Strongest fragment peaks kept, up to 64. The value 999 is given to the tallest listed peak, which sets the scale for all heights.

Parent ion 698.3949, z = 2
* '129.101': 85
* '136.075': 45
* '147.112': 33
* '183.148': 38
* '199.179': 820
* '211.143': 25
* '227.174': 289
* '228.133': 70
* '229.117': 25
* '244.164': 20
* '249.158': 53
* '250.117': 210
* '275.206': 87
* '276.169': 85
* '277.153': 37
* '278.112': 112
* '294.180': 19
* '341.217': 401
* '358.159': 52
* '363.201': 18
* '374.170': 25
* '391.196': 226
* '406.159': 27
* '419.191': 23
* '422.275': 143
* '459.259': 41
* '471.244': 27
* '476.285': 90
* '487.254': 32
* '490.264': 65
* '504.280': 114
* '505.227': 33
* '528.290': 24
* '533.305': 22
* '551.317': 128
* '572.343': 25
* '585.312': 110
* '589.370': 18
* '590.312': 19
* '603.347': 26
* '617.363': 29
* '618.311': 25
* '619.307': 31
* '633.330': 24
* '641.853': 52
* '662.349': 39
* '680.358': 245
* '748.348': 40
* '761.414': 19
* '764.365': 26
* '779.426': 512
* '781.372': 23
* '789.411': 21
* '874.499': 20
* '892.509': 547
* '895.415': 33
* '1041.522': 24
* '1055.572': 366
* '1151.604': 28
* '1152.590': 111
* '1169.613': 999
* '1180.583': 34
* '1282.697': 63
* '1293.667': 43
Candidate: LINYLVEEFKK
Probability correct: 99%
PTMs: none
Calculated mass: 1394.7810 Da
Mass error: -4.1 ppm
Bond coverage: 10 of 10
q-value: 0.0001
Neutral mass: 1394.775 Da
Residues the ladder does not order: none
Peaks accounted for: 1169.613 y9, 199.179 a2, 892.509 y7, 779.426 y6, 341.217 b3, 1055.572 y8, 227.174 b2, 680.358 y5, 391.196 int INY, 250.117 int NY-CO, 422.275 y3, 551.317 y4, 504.280 b4, 278.112 int NY, 1152.590 y9-NH3, 585.312 y9++, 476.285 a4, 275.206 y2, 276.169 int FK, 129.101 y1-H2O, 228.133 int IN, 490.264 int NYLV, 1282.697 y10, 249.158 int YL-CO, 641.853 y10++, 358.159 int VEE, 136.075 immonium Y, 662.349 y5-H2O, 277.153 int YL, 505.227 int VEEF, 147.112 y1, 487.254 b4-NH3, 617.363 b5, 1151.604 y9-H2O, 471.244 int LVEE, 406.159 int EEF, 229.117 int VE, 528.290 y8++, 533.305 y4-H2O, 874.499 y7-H2O, 761.414 y6-H2O, 589.370 a5

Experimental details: Digestion of the proteins employed trypsin. Data were collected with HCD fragmentation on Orbitrap Fusion Lumos.